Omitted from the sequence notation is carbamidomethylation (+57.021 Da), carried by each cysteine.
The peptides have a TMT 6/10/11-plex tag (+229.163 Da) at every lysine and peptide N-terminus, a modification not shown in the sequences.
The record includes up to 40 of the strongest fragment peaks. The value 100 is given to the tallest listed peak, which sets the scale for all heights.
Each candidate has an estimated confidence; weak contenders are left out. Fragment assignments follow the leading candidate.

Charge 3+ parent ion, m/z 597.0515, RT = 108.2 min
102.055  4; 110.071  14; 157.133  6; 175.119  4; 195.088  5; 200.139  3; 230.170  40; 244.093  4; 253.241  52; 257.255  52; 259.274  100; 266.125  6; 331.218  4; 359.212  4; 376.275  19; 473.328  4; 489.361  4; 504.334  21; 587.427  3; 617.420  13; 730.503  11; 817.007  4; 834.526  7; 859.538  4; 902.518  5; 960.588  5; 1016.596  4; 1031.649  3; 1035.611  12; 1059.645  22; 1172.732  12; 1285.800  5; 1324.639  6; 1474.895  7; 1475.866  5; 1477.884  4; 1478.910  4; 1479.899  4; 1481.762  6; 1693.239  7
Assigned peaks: 230.170 whole tag, 1059.645 b5, 504.334 y2, 376.275 y1, 617.420 y3, 1172.732 b6, 730.503 y4, 1285.800 b7, 960.588 y6, 859.538 y5, 102.055 imm. E, 587.427 b1, 1031.649 a5
Interpretation: KLETELIQK, 0.99
Modified residues: only the fixed ones | Molecular formula: C73[13C]12H148N15[15N]3O22 | Precursor mass error: -0.1 ppm | Explained intensity: 32% | Bond coverage: 7 of 8 | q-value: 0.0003 | Protein: Calcyclin-binding protein (MGAL_10B089095, A0A8B6CEY4) | Position in protein: 37-45 | Taxon: Mytilus galloprovincialis | Residues the ladder does not order: L2-E3

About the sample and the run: Species sampled: Mytilus galloprovincialis. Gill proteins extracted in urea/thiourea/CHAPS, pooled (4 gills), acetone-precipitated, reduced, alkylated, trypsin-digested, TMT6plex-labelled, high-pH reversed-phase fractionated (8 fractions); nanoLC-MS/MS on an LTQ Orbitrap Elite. Cleavage enzyme: trypsin. The instrument was LTQ Orbitrap Elite.